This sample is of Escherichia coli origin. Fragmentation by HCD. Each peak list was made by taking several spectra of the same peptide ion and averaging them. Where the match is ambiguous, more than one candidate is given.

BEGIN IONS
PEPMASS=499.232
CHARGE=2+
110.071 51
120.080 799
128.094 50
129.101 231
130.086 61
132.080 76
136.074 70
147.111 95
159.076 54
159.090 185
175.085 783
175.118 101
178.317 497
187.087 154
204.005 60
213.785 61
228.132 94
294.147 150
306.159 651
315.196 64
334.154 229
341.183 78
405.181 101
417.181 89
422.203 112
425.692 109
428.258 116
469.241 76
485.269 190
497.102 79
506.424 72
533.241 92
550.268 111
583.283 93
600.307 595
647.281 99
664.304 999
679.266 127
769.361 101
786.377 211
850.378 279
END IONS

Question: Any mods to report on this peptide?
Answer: Yes, the following: oxidation on M6.

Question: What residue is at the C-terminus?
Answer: That is lysine (K).

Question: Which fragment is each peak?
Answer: y1 (147.111), y2 (294.147), y3 (422.203), y4 (550.268), y5 (664.304), y6 (850.378), y6 2+ (425.692), b2 (334.154), y1-H2O (129.101), y1-NH3 (130.086), y3-NH3 (405.181), y4-NH3 (533.241), y5-CH4SO (600.307), y5-NH3 (647.281), y6-CH4SO (786.377), y6-NH3 2+ (417.181), a2 (306.159), imm(F) (120.080), imm(W) (159.090)

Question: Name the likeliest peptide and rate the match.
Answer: FWNQQM(+15.99)K - confident

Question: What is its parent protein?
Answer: Periplasmic beta-glucosidase (bglX, P33363), residues 732 to 738.